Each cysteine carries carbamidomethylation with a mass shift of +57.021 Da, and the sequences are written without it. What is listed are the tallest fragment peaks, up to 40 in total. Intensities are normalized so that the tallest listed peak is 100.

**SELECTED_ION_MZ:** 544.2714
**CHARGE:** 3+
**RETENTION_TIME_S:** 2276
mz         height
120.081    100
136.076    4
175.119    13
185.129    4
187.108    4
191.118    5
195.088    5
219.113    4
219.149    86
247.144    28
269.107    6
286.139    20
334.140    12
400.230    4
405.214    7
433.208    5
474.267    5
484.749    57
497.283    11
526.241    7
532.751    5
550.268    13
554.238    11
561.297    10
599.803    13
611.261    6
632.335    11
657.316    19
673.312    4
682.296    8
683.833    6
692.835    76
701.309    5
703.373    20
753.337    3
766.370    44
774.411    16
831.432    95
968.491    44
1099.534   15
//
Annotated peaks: 175.119 y1 +R | 474.267 y4 +GLE | 561.297 y5 +S | 632.335 y6 +A | 703.373 y7 +A | 774.411 y8 +A | 831.432 y9 +G | 968.491 y10 +H | 484.749 y10++ | 1099.534 y11 +M | 550.268 y11++ | 599.803 y12++ +V | 657.316 y13++ +D | 692.835 y14++ +A | 766.370 y15++ +F | 247.144 b2 +VF | 433.208 b4 +AD | 683.833 y14-H2O++ | 219.149 a2 | 405.214 a4 | 191.118 internal-FA-CO | 195.088 internal-HG | 219.113 internal-FA | 269.107 internal-MH | 286.139 internal-ADV | 334.140 internal-FAD | 120.081 immonium F
Assignment: VFADVMHGAAASGLER
P(correct): 0.99
Theoretical neutral mass: 1629.7933 Da | Intensity explained: 91% | Bonds covered: 13 of 15 | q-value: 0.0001 | Source protein: Slr1334 protein (slr1334, P74027) | Location: 187-202 | Species: Synechocystis sp. | Residues whose order the peaks leave open: G13-E15

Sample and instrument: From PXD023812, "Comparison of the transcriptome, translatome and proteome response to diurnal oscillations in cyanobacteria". Organism(s): Synechocystis sp. PCC 6803 substr. GT-I. The sample: strain: PCC 6803 substrain GT-I; material: cells; medium: BG-11; setting: turbidostat photobioreactor, artificial day-night light regime, 7% CO2. The peptides result from digestion with trypsin. MS/MS on Q Exactive HF, fragmentation by HCD.